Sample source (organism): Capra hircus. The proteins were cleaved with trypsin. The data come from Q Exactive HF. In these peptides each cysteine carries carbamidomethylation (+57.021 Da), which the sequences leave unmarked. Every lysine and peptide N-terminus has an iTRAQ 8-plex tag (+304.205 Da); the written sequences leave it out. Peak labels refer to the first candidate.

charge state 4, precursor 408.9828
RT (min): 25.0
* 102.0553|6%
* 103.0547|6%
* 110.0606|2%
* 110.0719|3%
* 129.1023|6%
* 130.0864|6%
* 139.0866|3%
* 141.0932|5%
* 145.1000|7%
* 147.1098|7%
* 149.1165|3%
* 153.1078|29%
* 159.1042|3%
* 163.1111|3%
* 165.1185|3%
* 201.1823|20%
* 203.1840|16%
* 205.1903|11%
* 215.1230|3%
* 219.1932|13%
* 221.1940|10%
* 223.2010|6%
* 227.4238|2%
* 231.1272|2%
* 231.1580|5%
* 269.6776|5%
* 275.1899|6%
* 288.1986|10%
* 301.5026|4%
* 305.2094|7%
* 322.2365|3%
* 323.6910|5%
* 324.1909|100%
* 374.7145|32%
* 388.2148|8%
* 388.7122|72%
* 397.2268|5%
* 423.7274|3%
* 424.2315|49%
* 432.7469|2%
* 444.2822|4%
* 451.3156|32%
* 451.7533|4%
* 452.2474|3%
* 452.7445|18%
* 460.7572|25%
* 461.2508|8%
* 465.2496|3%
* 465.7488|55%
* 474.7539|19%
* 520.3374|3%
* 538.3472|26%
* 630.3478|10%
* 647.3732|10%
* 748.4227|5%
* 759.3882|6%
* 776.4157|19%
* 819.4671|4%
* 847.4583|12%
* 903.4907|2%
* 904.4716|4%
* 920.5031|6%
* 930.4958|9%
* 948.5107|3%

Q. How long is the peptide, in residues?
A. 9 residues long.

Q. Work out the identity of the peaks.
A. 451.3156: y1+ +K, 538.3472: y2+ +S, 269.6776: y2++, 231.1580: b1++ +R, 647.3732: b3+ +AD, 324.1909: b3++, 776.4157: b4+ +E, 388.7122: b4++, 847.4583: b5+ +A, 424.2315: b5++, 474.7539: b6++ +T, 520.3374: y2-H2O+, 630.3478: b3-NH3+, 759.3882: b4-NH3+, 930.4958: b6-H2O+, 465.7488: b6-H2O++, 748.4227: a4+, 102.0553: imm E, 305.2094: intact tag

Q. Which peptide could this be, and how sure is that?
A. RADEATFSK - 0.99

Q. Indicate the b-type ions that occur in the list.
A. b1, b3, b4, b5 and b6.

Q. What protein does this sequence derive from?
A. Acylglycerol kinase, mitochondrial (AGK, A0A452FRX8), residues 138 to 146 (other genes whose proteins hold it: 3).

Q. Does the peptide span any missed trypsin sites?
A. Number missed: 1, directly after R1.

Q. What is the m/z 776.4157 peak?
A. m/z 776.4157: b4+, the first 4 residues (RADE), charge 1+.